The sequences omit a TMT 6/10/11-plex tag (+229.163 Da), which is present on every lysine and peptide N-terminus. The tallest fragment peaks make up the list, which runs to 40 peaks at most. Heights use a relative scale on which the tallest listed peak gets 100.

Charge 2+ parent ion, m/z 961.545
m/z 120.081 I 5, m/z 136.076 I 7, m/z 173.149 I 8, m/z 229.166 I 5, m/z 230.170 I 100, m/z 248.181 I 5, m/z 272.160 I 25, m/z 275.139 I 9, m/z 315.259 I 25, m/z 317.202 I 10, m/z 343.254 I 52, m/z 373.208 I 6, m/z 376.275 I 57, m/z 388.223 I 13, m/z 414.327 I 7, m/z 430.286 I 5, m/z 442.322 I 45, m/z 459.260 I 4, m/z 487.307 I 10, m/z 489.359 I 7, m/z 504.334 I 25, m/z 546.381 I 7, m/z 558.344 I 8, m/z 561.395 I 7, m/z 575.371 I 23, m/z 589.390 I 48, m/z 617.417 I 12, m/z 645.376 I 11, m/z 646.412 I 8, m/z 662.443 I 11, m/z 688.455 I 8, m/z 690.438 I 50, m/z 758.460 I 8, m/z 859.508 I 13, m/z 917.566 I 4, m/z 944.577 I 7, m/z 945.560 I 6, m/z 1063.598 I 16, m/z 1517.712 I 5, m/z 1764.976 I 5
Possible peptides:
* SLGASLTPYADQLK 0.98
Modified residues: only the fixed ones
Protein's organism: Equus caballus
Order not fixed by the main ion series: P8-D11
Peak identities:
ion	m/z
y1	376.275
y2	489.359
y3	617.417
y7	1063.598
b1	317.202
b2	430.286
b3	487.307
b4	558.344
b5	645.376
b6	758.460
b7	859.508
int ASL	272.160
int ASLT	373.208
immonium Y	136.076
cleaved tag	230.170

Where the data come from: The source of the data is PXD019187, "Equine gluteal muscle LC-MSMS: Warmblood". The sample was sourced from Equus caballus. Sample details: strain: Warmblood; material: gluteus medius muscle; mixed groups: myofibrillar myopathy and control horses in one TMT10 set; extract: RIPA buffer protein extract, tryptic peptides. The proteins underwent trypsin digestion. Instrument for these spectra: Q Exactive HF.